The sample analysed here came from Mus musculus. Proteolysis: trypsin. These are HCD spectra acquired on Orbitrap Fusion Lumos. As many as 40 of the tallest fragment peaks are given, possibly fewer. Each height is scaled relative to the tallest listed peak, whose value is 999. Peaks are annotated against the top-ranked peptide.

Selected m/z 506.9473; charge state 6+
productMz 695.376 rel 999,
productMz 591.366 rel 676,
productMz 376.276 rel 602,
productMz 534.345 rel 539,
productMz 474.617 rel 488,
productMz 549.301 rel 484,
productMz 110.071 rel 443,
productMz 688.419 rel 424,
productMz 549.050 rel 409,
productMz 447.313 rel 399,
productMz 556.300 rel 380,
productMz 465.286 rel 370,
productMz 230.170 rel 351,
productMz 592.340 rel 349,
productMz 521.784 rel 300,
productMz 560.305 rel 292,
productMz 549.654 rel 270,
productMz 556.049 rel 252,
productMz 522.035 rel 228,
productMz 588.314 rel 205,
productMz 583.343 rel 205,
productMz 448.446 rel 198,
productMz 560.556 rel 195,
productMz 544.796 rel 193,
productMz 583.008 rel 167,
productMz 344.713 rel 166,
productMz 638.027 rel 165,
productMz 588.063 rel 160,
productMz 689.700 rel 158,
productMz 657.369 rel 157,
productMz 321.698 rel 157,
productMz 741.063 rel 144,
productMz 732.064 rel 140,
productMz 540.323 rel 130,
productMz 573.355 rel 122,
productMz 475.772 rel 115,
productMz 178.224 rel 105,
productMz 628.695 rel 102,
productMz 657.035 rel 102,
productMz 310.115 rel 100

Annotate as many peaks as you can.
376.276 is y1 +K[+229.1629], 447.313 is y2 +A, 534.345 is y3 +S, 591.366 is y4 +G, 688.419 is y5 +P, 344.713 is y5 2+, 321.698 is b3 2+ +[+229.1629]-QQR, 475.772 is b7 2+, 474.617 is b9 3+ +NK[+229.1629], 549.654 is b11 3+ +PQ, 592.340 is b12 3+ +Q, 638.027 is b13 3+ +H, 657.035 is b14 3+ +G, 695.376 is b15 3+ +D, 741.063 is b16 3+ +H, 573.355 is y4-H2O, 310.115 is internal HGD, 110.071 is H immonium, 230.170 is whole tag, 657.369 is b14 3+ iso1

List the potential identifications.
[+229.1629]-QQRPPGGNK[+229.1629]PQQHGDHQPGSAK[+229.1629]
Conf.: near certain
Also possible: none in contention